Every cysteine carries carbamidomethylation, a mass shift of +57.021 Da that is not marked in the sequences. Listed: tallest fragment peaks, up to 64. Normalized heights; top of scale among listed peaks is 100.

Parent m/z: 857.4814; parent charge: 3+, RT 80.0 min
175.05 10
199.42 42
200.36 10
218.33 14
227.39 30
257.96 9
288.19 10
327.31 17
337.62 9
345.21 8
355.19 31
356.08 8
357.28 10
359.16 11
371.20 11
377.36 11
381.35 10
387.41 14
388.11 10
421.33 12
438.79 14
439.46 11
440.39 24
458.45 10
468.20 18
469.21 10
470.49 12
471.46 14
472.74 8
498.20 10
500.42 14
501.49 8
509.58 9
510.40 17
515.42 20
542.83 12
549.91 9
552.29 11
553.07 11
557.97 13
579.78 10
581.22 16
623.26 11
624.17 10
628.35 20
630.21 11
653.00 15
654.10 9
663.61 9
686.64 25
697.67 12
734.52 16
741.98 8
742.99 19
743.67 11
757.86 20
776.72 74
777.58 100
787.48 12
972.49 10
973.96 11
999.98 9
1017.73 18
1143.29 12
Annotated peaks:
  776.72 y13^2+
  686.64 b12^2+
  515.42 y4
  742.99 b13^2+
  1017.73 b9
  734.52 b6
  387.41 y3
  557.97 b10^2+
  288.19 y2
  509.58 b9^2+
ID: QQLNIHGLLPPCIISQELQVLR with an M+1 precursor
Conf.: 75%
Alternatives: QQ(deam)LNIHGLLPPCIISQELQVLR (10%)
The 1 Da shift has two readings: isotope or deamidation.

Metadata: Species of origin: Mus musculus. The study profiles the retinal proteome of three inherited retinal degeneration mouse models (rd10, RhoP23H/WT and Rpe65 knockout) against age- and sex-matched wild-type mice to find shared disease pathways and drug targets in retinitis pigmentosa. Cohorts were raised at two institutions and measured in three facilities with data-dependent or data-independent acquisition. The runs here are P23H heterozygous retinas from one data-dependent acquisition cohort. Experimental condition: material: retina; genotype: RhoP23H/WT heterozygous; health: retinitis pigmentosa model (autosomal dominant). The peptides come from proteins digested with trypsin. Fragmentation by HCD; spectra measured on Orbitrap Fusion Lumos. Fragment tolerance: 0.5 m/z.